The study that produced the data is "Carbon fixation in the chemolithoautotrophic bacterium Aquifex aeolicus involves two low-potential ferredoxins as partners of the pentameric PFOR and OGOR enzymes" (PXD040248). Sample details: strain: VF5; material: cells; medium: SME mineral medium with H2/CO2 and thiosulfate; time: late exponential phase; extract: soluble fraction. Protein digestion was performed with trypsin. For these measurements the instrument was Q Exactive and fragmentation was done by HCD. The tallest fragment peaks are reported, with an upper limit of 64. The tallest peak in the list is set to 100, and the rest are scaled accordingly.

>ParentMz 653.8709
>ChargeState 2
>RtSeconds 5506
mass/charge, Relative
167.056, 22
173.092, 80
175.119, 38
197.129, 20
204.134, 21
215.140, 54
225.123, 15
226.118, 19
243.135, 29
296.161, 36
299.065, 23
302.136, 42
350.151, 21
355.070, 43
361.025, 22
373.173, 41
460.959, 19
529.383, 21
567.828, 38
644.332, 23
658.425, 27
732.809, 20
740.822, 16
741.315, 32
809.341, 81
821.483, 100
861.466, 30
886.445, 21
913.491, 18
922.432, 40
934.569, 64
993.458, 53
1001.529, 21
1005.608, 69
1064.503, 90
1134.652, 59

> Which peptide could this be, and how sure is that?
TAEALYEIIKR
P(correct): 99%
Alternatives: none in contention

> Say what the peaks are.
b2 = 173.09, y1 = 175.12, int. EI-CO = 215.14, int. EI-H2O = 225.12, int. EI = 243.14, b3 = 302.14, b4 = 373.17, y4 = 529.38, y9++ = 567.83, y5 = 658.43, y6 = 821.48, y7 = 934.57, y8 = 1005.61, y9 = 1134.65

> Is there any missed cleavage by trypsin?
The count is 1, after K10.

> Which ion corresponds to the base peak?
m/z 821.483 is identified as y6, representing the last 6 residues (YEIIKR), charge 1+.